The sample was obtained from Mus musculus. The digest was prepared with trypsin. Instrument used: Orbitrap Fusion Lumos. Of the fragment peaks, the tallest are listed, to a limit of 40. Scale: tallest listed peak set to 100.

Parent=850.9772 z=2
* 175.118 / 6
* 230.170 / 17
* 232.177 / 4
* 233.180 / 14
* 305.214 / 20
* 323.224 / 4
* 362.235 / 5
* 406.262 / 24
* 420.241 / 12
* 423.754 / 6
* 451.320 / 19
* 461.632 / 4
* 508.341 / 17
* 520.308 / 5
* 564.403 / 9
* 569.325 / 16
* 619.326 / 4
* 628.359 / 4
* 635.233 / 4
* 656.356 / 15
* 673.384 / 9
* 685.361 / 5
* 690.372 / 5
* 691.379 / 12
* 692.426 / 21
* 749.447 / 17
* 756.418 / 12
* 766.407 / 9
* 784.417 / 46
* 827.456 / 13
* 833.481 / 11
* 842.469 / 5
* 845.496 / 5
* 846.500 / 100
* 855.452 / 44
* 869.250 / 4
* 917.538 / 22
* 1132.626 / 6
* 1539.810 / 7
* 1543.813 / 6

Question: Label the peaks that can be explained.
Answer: 846.50 y6+ | 784.42 b4+ | 855.45 b5+ | 406.26 b1+ | 917.54 y7+ | 692.43 y4+ | 305.21 intact tag | 451.32 y1+ | 508.34 y2+ | 749.45 y5+ | 569.33 b2+ | 656.36 b3+ | 827.46 a5+ | 756.42 a4+ | 766.41 b4-H2O+ | 1132.63 y9+ | 423.75 y6++ | 842.47 p-NH3++ | 628.36 a3+

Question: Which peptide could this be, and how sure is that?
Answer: [TMTpro]-TYSQAPGPSGK[TMTpro] (0.99)

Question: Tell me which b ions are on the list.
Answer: b1, b2, b3, b4 and b5.

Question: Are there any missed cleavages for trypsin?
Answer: No, none.